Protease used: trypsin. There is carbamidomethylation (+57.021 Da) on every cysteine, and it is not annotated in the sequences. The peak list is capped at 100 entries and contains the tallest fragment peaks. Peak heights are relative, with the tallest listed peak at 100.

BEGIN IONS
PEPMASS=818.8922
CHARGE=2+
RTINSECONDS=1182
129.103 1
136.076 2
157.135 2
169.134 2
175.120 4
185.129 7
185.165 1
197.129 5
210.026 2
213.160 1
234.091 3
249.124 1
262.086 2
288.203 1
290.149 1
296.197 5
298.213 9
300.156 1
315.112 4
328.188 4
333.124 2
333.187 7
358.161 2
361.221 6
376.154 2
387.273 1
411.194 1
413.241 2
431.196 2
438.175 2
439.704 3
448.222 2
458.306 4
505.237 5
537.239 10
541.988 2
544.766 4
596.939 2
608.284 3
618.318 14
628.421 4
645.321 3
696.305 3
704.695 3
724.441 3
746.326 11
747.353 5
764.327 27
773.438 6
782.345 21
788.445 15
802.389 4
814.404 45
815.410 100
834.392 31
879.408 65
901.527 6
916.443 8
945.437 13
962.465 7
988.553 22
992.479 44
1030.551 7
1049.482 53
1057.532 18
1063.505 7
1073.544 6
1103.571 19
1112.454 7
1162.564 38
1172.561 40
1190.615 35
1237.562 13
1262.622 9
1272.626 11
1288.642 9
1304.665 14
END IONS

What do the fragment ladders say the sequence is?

At charge 2+, a precursor m/z of 818.8922 gives a neutral mass of 1635.770 Da.

y series (read from the C-terminus; start 19.018, water plus a proton):
y1 175.120: +156.102 = R
y2 288.203: +113.083 = L/I
y3 387.273: +99.070 = V
y4 458.306: +71.033 = A
y6 628.421: +170.115 = a gap that may be A + V, or G + L/I (this step gives no order)
y7 788.445: +160.024 = C(+57.02)
y8 901.527: +113.082 = L/I
y9 988.553: +87.026 = S
y10 1103.571: +115.018 = D
y11 1190.615: +87.044 = S
y12 1304.665: +114.050 = N
Interval from the last y ion to the full peptide (MH+): 332.11 = residues not identified by this step

With a proton (1.007) as the starting point, the b ladder from the N-terminus reads:
b2 262.086: +261.079 = a gap that may be C(+57.02) + T, or M(+15.99) + N (this step gives no order)
b3 333.124: +71.038 = A

Partial sequence: (261.079 Da)ANSDSLC(170.115 Da)AVLR. Each L may be isoleucine.

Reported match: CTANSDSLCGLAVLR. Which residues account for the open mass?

C[Carbamidomethyl]T weighs 261.078, for the gap of 261.079.
GL weighs 170.106, for the gap of 170.115.
The peptide's calculated mass is 1635.771 Da.

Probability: 99%
Fragment matches: y_1 at 175.120, y_2 at 288.203, y_3 at 387.273, y_4 at 458.306, y_6 at 628.421, y_7 at 788.445, y_8 at 901.527, y_9 at 988.553, y_10 at 1103.571, y_11 at 1190.615, y_12 at 1304.665, b_2 at 262.086, b_3 at 333.124, b_3-H2O at 315.112, a_2 at 234.091